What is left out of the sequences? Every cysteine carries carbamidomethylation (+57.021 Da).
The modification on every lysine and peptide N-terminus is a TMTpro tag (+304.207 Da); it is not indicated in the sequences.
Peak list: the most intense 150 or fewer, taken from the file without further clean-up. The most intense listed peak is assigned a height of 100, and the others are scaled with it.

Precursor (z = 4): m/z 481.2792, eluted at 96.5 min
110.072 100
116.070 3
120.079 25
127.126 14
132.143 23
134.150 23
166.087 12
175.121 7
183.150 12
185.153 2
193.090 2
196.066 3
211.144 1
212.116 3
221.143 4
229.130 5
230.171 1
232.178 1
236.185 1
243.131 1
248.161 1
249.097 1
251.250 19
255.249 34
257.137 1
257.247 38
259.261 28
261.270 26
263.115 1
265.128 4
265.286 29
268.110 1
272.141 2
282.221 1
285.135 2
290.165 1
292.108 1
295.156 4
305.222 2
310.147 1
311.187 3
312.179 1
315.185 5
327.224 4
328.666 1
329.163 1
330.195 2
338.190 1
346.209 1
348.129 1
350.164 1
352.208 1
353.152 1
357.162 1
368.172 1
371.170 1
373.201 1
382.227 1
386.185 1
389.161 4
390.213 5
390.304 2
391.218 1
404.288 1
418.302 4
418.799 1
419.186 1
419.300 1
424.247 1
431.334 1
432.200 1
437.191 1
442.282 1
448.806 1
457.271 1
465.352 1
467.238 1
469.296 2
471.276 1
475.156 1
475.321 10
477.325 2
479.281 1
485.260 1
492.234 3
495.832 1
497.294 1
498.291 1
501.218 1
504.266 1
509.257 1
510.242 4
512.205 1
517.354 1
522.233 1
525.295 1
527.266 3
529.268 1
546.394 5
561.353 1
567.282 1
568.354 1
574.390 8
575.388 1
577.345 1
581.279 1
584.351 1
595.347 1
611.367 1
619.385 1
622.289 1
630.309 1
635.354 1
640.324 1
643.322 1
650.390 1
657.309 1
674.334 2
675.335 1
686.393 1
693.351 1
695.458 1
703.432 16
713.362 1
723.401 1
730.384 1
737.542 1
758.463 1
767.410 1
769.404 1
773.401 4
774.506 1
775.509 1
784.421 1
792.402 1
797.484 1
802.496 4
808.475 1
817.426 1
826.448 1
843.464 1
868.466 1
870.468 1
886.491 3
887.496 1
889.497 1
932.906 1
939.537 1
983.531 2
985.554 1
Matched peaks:
immonium H	110.072
immonium F	120.079
tag reporter	127.126
tag reporter	132.143
tag reporter	134.150
y1	175.121
internal PL-28	183.150
internal PL	211.144
y2-17	272.141
internal FH	285.135
y5-18(2+)	328.666
y5-17(2+)	329.163
internal FHT-18	368.172
internal FHT	386.185
y3	390.213
a1	390.304
y3 iso1	391.218
b1	418.302
b2	475.321
y4-18	509.257
y4-17	510.242
y4	527.266
a3	546.394
b3	574.390
b3 iso1	575.388
y5-17	657.309
y5	674.334
y5 iso1	675.335
b4	703.432
y6	773.401
a5	774.506
a5 iso1	775.509
b5	802.496
b12-18(2+)	808.475
y7-18	868.466
y7	886.491
y7 iso1	887.496
y8	983.531
Top candidate: LGVEVHPLVFHTNR
Match probability: 99%
PTMs: only the fixed ones; Formula: C82[13C]7H141N23[15N]2O22; Explained intensity: 49%; Bonds covered: 12 of 13; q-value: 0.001; Neutral mass: 1921.088 Da; Specificity: one end was not made by the enzyme; Stretches of unproven order: T12-N13

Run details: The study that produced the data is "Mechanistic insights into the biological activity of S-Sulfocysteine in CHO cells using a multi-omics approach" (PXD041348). Taxon: Cricetulus griseus. Recorded for this sample: run type: fraction series; strain: CHO-K1 GS; material: cells; extract: tryptic peptides, high pH reversed-phase fraction; fraction: fraction 4. The digestion used trypsin. Data were collected on timsTOF Pro.